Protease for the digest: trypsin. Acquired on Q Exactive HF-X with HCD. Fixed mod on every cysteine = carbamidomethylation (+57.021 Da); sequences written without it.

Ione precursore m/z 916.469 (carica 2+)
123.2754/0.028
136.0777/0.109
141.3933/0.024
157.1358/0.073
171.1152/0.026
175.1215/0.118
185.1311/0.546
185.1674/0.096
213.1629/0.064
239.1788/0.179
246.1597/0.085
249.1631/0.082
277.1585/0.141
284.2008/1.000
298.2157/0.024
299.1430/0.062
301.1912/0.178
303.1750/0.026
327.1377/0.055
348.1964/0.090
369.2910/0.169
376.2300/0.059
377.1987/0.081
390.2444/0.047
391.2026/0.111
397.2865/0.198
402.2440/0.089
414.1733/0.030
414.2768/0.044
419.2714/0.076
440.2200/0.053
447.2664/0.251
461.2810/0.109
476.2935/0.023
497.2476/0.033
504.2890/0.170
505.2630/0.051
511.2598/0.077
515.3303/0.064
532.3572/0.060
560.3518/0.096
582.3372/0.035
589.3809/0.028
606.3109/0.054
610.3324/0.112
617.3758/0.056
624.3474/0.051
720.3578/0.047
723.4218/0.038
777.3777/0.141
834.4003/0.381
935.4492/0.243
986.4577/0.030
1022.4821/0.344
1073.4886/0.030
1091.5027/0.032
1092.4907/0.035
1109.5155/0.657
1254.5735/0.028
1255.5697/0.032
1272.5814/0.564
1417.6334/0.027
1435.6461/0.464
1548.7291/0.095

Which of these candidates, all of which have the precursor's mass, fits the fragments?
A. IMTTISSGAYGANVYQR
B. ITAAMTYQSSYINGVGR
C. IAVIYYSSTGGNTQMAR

Final answer: C, IAVIYYSSTGGNTQMAR.

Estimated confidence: 99%
Identified fragments:
175.1215,y1
246.1597,y2
377.1987,y3
505.2630,y4
606.3109,y5
720.3578,y6
777.3777,y7
834.4003,y8
935.4492,y9
1022.4821,y10
1109.5155,y11
1272.5814,y12
1435.6461,y13
1548.7291,y14
185.1311,b2
284.2008,b3
397.2865,b4
560.3518,b5
723.4218,b6
1091.5027,y11-H2O
1092.4907,y11-NH3
1254.5735,y12-H2O
1417.6334,y13-H2O
157.1358,a2
369.2910,a4
532.3572,a5
171.1152,internal AV
185.1674,internal VI-CO
213.1629,internal VI
249.1631,internal IY-CO
277.1585,internal IY
299.1430,internal YY-CO
327.1377,internal YY
376.2300,internal VIY
414.1733,internal YYS
447.2664,internal AVIY
136.0777,immonium Y
1255.5697,y12-H2O isotope